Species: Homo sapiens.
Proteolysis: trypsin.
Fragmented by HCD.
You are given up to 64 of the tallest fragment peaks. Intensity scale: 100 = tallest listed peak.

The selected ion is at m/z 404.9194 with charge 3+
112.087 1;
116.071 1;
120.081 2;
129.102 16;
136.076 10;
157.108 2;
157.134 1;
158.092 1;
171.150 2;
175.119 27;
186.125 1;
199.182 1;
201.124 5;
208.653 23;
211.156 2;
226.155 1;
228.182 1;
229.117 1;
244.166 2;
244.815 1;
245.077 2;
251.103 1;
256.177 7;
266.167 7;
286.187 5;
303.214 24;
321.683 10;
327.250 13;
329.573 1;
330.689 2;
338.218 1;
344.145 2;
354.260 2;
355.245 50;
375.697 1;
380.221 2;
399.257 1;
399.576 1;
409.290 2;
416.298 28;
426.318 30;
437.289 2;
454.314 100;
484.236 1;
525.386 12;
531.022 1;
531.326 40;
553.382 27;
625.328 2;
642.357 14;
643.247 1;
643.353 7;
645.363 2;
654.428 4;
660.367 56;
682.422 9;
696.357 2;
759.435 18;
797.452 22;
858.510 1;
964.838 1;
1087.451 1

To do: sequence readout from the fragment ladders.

At charge 3+, a precursor m/z of 404.9194 gives a neutral mass of 1211.736 Da.

Beginning at water plus a proton (19.018), read the y ions from the C-terminus:
y1 175.119: +156.101 = R
y2 303.214: +128.095 = K
y3 416.298: +113.084 = L/I
y4 531.326: +115.028 = D
y5 660.367: +129.041 = E
y6 759.435: +99.068 = V
y7 858.510: +99.075 = V
MH+ - last y ion: 354.23 = a stretch of undetermined residues

b ladder from the N-terminus, baseline proton = 1.007:
b2 256.177: +255.170 = possibly R + V (order not shown)
b3 355.245: +99.068 = V
b4 454.314: +99.069 = V
b5 553.382: +99.068 = V
b6 682.422: +129.040 = E
b7 797.452: +115.030 = D
The whole peptide (MH+ - H2O) lies 397.28 above the last b ion, matching a stretch of undetermined residues

Putting the steps together: <gap 255.170>VVVEDLKR. This is not a full sequence. I and L are not distinguished.

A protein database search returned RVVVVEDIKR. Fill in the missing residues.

255.170: RV, 255.170 by calculation
Its calculated mass is 1211.735 Da, and the precursor gives 1211.736.

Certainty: near certain
Peak identities: 112.087 is immonium R-NH3 | 120.081 is b2-NH3 2+ | 157.108 is y1-H2O | 158.092 is y1-NH3 | 175.119 is y1 | 201.124 is internal-VE-CO | 208.653 is y3 2+ | 228.182 is a2 | 229.117 is internal-VE | 245.077 is internal-ED | 256.177 is b2 | 266.167 is y4 2+ | 286.187 is y2-NH3 | 303.214 is y2 | 321.683 is y5-H2O 2+ | 327.250 is a3 | 330.689 is y5 2+ | 338.218 is b3-NH3 | 344.145 is internal-VED | 355.245 is b3 | 380.221 is y6 2+ | 416.298 is y3 | 426.318 is a4 | 437.289 is b4-NH3 | 454.314 is b4 | 525.386 is a5 | 531.326 is y4 | 553.382 is b5 | 642.357 is y5-H2O | 654.428 is a6 | 660.367 is y5 | 682.422 is b6 | 759.435 is y6 | 797.452 is b7 | 858.510 is y7